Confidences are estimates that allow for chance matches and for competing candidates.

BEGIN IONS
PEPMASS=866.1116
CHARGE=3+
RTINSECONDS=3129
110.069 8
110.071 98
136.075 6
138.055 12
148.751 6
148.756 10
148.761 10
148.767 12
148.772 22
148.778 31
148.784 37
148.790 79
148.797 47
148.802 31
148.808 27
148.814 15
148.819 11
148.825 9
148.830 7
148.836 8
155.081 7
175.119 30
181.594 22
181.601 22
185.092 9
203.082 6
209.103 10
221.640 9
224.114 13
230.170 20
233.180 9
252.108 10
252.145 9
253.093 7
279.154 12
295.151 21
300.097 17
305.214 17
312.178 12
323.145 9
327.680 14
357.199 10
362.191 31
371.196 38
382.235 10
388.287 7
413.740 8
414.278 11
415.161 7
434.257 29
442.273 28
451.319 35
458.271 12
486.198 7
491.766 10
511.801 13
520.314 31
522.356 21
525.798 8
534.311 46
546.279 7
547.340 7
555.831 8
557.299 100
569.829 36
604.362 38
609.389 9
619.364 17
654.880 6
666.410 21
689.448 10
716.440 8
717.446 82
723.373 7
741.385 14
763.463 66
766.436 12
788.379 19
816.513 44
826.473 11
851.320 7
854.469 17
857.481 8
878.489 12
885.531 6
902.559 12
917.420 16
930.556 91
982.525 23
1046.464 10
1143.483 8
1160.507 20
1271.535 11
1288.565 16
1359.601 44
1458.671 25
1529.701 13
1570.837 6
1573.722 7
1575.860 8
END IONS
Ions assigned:
imm. H	110.071
imm. Y	136.075
y1	175.119
y2-17	295.151
tag ion	305.214
y2	312.178
internal-NHA	323.145
b1	434.257
b7-17^2+	525.798
b7^2+	534.311
y4	546.279
b2	547.340
b8^2+	569.829
b3	604.362
b9^2+	619.364
b10^2+	654.880
a4	689.448
b4	717.446
y7	788.379
b5	816.513
a6	902.559
y8	917.420
b6	930.556
y9	1046.464
y10-17	1143.483
y10	1160.507
y11-17	1271.535
y11	1288.565
y12	1359.601
y13	1458.671
y14	1529.701
Call: [TMTpro]-ELGLVNHAVAQNEEGNAAYHR (confidence 0.99)
Modifications: a TMTpro tag on the N-terminus | Formula: C105[13C]7H175N33[15N]2O36 | Intensity explained: 40% | Backbone bonds with an ion: 17 of 20 | From protein: Enoyl-CoA hydratase domain-containing protein 2, mitochondrial (Echdc2, Q3TLP5) | Position in protein: 207-227 | Observed mass: 2595.313 Da | Order not fixed by the main ion series: G15-A17, A18-Y19

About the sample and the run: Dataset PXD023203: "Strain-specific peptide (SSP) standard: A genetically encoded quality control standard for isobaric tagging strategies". The biological source of the sample is Mus musculus. The sample: material: liver; mixed channels: liver from 8 mouse strains (129S1/SvImJ, A/J, C57BL/6J, CAST/EiJ, NOD/ShiLtJ, NZO/HlLtJ, PWK/PhJ, WSB/EiJ). Protease used: trypsin. Precursors were fragmented using HCD; instrument: Orbitrap Eclipse.